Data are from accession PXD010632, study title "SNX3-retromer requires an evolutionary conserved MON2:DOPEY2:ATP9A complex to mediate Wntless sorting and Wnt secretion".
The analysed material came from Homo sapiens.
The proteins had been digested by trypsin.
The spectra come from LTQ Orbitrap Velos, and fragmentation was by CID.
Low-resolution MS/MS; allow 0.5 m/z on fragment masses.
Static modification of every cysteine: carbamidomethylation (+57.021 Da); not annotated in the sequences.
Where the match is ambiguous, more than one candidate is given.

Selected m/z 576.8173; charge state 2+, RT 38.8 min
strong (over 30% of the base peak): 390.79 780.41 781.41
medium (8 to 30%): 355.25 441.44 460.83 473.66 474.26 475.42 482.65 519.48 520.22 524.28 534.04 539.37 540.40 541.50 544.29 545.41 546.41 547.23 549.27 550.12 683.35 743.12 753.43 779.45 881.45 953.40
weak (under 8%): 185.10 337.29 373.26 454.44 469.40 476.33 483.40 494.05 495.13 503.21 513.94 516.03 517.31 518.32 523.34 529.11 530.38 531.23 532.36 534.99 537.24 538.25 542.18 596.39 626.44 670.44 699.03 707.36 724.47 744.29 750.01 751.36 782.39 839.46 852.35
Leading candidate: VATTPGSPSLGR[Label:13C(6)15N(4)] - 99%
Precursor mass error: +2.3 ppm | Bond coverage: 7 of 11 | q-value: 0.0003 | Protein match: Tensin-1 (TNS1, Q9HBL0) | Organism: Homo sapiens | Neutral mass: 1151.620 Da
Fragment annotation:
185.10 → y1
337.29 → y3-H2O
355.25 → y3
373.26 → b4
390.79 → y8^2
441.44 → y9^2
539.37 → y5
540.40 → y5+i
596.39 → b7-H2O
626.44 → y6
683.35 → y7
780.41 → y8
781.41 → y8+i
881.45 → y9